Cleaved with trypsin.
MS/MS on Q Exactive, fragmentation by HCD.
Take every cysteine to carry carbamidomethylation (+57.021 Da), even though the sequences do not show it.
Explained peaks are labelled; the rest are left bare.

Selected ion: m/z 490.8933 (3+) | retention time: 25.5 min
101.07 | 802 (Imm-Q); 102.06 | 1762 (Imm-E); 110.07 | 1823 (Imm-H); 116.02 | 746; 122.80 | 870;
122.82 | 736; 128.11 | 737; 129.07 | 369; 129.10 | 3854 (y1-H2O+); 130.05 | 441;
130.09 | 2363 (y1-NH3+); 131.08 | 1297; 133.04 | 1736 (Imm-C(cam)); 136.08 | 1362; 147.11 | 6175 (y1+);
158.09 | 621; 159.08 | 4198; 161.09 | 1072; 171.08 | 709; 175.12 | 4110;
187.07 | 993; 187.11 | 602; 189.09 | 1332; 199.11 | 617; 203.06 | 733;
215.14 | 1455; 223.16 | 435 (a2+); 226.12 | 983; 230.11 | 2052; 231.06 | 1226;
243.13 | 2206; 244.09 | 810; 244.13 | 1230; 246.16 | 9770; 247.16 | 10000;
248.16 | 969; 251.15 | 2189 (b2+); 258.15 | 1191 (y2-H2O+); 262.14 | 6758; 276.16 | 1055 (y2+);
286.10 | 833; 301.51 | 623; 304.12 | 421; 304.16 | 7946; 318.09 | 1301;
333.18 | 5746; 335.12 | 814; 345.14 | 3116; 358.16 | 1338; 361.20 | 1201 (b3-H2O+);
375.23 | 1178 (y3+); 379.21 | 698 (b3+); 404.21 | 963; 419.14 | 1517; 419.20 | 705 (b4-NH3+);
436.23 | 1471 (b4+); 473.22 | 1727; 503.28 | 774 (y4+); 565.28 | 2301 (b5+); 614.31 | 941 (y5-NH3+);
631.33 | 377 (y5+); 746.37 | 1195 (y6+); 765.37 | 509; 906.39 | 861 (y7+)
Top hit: HLQGECDQQVEK (secure)
Mods: only the fixed ones; Theoretical neutral mass: 1469.6569 Da; Precursor mass error: +0.8 ppm; Matched intensity: 29%; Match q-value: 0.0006; Observed mass: 1469.658 Da